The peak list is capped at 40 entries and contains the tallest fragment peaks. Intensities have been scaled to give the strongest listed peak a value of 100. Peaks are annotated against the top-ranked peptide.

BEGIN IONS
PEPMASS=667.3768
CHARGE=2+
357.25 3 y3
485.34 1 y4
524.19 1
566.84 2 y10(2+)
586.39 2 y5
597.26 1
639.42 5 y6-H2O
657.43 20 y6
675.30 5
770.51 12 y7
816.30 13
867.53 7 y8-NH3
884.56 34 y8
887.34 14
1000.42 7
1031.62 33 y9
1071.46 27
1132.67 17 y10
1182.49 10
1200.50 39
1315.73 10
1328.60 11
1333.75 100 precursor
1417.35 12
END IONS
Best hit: SNTFNIATKPLK [firm]
Elemental formula: C60H100N16O18
Calculated monoisotopic mass: 1332.7402 Da
Explained intensity: 61%
Bond coverage: 8 of 11
Protein's organism: Clostridioides difficile
Neutral mass: 1332.739 Da
Residues whose order the peaks leave open: S1-N2, P10-K12

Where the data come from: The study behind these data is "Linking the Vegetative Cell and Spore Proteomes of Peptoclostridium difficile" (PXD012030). Species of origin: Clostridioides difficile 630. Sample details: strain: 630; method: 15N metabolic labelling; ZIC-HILIC fractionation; nanoLC FT-ICR MS/MS. Digestion of the proteins employed trypsin.